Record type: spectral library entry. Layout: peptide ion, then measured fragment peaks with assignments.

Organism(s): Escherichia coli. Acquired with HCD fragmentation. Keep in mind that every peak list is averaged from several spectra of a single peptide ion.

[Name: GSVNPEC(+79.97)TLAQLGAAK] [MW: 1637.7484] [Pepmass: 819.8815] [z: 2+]
#m/z,Relative intensity,label
120.08,54,
129.10,44,y1-H2O
130.09,39,y1-NH3
136.08,37,
145.06,23,b2
147.11,49,y1
169.10,21,
175.12,43,
187.14,19,
199.11,18,
199.18,29,
214.12,36,
215.14,24,
218.15,18,y2
226.12,73,b3-H2O
227.10,25,
227.18,32,
233.16,23,
235.08,24,
244.13,23,b3
252.11,46,
288.20,18,
313.15,19,
346.21,34,y4
358.17,18,b4
438.17,19,
459.29,30,y5
551.26,17,
587.35,19,y6
601.32,38,
650.32,24,
658.39,39,y7
872.52,19,y9
924.52,29,
975.53,39,
988.51,31,
995.45,19,
1104.57,17,
1150.56,30,
1201.62,100,
//
Reliability: 0.99

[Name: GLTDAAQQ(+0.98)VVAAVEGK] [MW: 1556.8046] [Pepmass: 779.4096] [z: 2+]
#m/z,Relative intensity,label
110.07,57,
120.08,100,
129.10,78,y1-H2O
130.09,30,y1-NH3
136.08,61,
143.12,85,a2
147.11,48,y1
155.08,17,
159.09,15,
169.10,19,
169.13,39,
175.12,63,
185.17,15,
197.13,40,LT-H2O internal
199.18,16,
200.10,20,AQ internal
201.12,31,
204.13,51,y2
205.10,19,
215.14,21,LT internal
217.08,40,TD internal
254.15,18,b3-H2O
272.16,15,b3
288.12,27,TDA internal
312.16,14,
315.17,33,y3-H2O
329.15,23,AQQ(+0.98) internal
333.18,40,y3
369.18,16,b4-H2O
371.19,16,AAVE internal
432.25,33,y4
440.22,15,b5-H2O
499.25,14,
503.28,36,y5
574.32,45,y6
673.39,31,y7
772.46,22,y8
901.50,20,y9
1029.56,15,y10
1100.60,16,y11
//
Reliability: 0.90
Lower-ranked matches: GLTDAAQ(+0.98)QVVAAVEGK 0.05